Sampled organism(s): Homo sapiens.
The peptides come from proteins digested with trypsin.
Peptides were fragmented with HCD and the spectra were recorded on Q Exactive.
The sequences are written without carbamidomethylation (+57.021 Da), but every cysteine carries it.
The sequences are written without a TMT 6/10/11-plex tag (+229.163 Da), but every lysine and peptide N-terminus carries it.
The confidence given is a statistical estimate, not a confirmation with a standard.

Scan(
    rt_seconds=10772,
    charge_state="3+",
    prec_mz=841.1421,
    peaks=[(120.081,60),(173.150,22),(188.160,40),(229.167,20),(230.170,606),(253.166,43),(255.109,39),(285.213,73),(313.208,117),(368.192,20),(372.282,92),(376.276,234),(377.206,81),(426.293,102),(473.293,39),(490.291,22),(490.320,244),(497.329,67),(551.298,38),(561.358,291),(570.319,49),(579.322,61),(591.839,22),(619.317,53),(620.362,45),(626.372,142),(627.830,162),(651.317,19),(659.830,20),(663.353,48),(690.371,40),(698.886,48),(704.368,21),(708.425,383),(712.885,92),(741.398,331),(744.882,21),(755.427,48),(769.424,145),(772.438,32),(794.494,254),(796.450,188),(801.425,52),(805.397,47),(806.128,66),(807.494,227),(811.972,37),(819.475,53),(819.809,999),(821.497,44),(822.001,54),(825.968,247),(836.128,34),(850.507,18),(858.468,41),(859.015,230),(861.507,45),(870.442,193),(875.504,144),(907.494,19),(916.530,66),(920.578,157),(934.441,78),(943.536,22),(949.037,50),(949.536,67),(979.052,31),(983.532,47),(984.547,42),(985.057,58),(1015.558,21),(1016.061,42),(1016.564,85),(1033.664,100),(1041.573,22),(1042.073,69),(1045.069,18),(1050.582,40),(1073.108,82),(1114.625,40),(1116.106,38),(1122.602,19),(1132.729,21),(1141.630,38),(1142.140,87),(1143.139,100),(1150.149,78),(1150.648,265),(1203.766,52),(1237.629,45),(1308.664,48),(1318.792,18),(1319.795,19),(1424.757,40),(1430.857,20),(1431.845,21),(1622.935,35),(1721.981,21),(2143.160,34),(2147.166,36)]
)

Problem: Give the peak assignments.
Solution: y1 +K 376.276, y2 +N 490.320, y3 +A 561.358, y4 +F 708.425, y5 +V 807.494, y6 +L 920.578, y7 +L 1033.664, y8 +V 1132.729, y9 +A 1203.766, y10 +D 1318.792, y12²⁺ +LR 794.494, y13²⁺ +E 859.015, y14²⁺ +D 916.530, y17²⁺ +LAE 1073.108, b1 +M[+15.9949] 377.206, b2 +L 490.291, b4 +AE 690.371, b5 +D 805.397, b6 +E 934.441, b9²⁺ +LRD 659.830, b11²⁺ +AV 744.882, b12²⁺ +L 801.425, b14²⁺ +LV 907.494, b16²⁺ +FA 1016.564, y2-NH3 473.293, y13-NH3²⁺ 850.507, b2-CH4SO 426.293, b3-CH4SO 497.329, b4-CH4SO 626.372, b5-CH4SO 741.398, b6-CH4SO 870.442, b7-CH4SO 983.532, b9-NH3²⁺ 651.317, b11-CH4SO 1424.757, precursor-CH4SO³⁺ 819.809, immonium F 120.081, intact tag 230.170, y10 iso1 1319.795

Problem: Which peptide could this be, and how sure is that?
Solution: M[+15.9949]LAEDELRDAVLLVFANK
Probability correct: 99%